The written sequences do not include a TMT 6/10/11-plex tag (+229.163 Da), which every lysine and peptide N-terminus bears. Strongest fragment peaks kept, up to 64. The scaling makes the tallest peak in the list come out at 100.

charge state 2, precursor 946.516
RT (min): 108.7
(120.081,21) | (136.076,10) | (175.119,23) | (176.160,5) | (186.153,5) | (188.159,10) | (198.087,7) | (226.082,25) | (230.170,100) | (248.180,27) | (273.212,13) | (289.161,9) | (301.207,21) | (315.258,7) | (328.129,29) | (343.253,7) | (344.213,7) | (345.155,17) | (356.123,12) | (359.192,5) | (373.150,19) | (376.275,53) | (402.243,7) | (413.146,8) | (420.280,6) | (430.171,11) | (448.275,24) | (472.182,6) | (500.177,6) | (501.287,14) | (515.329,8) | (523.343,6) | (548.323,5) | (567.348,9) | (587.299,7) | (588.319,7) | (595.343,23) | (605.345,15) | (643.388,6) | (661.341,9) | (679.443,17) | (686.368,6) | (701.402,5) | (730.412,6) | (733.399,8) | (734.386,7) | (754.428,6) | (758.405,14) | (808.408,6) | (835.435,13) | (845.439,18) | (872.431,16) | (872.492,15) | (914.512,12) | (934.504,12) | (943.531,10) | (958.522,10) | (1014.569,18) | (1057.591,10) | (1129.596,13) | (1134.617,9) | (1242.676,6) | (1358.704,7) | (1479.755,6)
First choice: AFFYSIVTEGGDK [0.99]
Modifications: only the fixed ones | Calculated mass: 1891.0133 Da | Share of listed intensity explained: 47% | Backbone bonds with an ion: 11 of 12 | Measured neutral mass: 1891.017 Da | Residues the ladder does not order: G11-D12
Assigned peaks: y1 +K (376.275), y3 +GD (548.323), y4 +G (605.345), y5 +E (734.386), y6 +T (835.435), y7 +V (934.504), y9 +SI (1134.617), b1 +A (301.207), b2 +F (448.275), b3 +F (595.343), b4 +Y (758.405), b5 +S (845.439), b6 +I (958.522), b7 +V (1057.591), y4-NH3 (588.319), a1 (273.212), a2 (420.280), a3 (567.348), a4 (730.412), imm F (120.081), imm Y (136.076), cleaved tag (230.170)

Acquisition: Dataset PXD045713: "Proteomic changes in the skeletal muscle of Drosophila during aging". Sample species: Drosophila melanogaster. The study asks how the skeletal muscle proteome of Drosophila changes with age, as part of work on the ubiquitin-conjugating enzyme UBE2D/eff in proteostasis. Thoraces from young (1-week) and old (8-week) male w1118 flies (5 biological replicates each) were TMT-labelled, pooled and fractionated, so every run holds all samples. Recorded for this sample: run type: fraction series; strain: w1118; material: thorax (skeletal muscle), male; mixed conditions: age 1 week and 8 weeks; fraction: 12. Protease used: trypsin. For these measurements the instrument was Orbitrap Fusion and fragmentation was done by HCD.